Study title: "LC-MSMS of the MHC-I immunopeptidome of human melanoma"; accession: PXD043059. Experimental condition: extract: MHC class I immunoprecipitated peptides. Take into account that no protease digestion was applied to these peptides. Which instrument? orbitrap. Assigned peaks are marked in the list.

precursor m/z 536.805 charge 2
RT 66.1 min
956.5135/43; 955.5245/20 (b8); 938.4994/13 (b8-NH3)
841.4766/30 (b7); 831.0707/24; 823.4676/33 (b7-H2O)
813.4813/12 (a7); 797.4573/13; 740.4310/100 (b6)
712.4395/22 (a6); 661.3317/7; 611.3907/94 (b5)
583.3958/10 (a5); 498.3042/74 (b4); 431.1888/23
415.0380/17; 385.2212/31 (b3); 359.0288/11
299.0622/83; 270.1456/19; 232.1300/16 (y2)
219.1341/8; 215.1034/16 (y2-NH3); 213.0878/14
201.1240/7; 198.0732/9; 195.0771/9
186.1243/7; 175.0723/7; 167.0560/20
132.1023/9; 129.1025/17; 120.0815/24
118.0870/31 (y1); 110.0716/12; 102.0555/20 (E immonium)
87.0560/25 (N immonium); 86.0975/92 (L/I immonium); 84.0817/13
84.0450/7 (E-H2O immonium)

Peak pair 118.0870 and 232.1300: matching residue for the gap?
The spacing comes out at 114.0430. That corresponds to asparagine (N), residue mass 114.0429.

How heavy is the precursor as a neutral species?
1071.595 Da = 2 × (m/z − 1.00728).

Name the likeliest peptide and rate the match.
RLDIIETNV
Estimated confidence: 99%
Alternatives: none

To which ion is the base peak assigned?
Peak at m/z 740.4310, assigned b6: the first 6 residues (RLDIIE), charge 1+.

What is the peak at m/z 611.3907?
The ion at m/z 611.3907 is b5, corresponding to the first 5 residues (RLDII), charge 1+.

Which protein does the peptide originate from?
Elongator complex protein 1 (ELP1, O95163), residues 1101 to 1109.